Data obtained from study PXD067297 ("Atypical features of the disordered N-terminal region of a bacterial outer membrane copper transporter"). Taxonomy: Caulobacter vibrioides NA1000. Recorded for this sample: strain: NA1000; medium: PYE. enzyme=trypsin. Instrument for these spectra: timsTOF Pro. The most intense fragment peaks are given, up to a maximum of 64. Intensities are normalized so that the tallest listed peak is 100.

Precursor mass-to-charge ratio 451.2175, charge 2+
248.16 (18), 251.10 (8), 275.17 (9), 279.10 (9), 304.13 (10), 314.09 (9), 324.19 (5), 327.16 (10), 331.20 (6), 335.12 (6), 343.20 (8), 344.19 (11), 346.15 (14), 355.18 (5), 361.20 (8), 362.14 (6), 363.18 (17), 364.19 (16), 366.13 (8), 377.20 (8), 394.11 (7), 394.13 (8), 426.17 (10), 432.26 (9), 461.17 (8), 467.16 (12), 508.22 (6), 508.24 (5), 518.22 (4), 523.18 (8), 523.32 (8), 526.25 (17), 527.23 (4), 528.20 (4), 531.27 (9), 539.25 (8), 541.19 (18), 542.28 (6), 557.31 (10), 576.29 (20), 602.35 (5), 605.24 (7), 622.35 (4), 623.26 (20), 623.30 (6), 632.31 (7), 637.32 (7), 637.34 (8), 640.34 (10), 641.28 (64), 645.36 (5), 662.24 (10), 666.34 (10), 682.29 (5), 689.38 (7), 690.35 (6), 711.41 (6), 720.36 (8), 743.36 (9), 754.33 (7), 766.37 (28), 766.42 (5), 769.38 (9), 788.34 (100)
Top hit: IFDYDTK (confidence 99%)
Mods: none; Formula: C42H60N8O14; Monoisotopic mass: 900.4229 Da; Error: -2.7 ppm; Share of listed intensity explained: 39%; Bonds covered: 5 of 6; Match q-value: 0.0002; Protein match: DEAD-box RNA helicase-like protein (CCNA_01546, A0A0H3C896); Location: 509-515; Protein's organism: Caulobacter vibrioides; Residues the ladder does not order: T6-K7
Marked peaks: 248.16 (y2+); 363.18 (y3+); 526.25 (y4+); 641.28 (y5+); 788.34 (y6+); 539.25 (b4+); 508.24 (y4-H2O+); 623.26 (y5-H2O+); 394.13 (internal DYD); 426.17 (internal FDY); 541.19 (internal FDYD)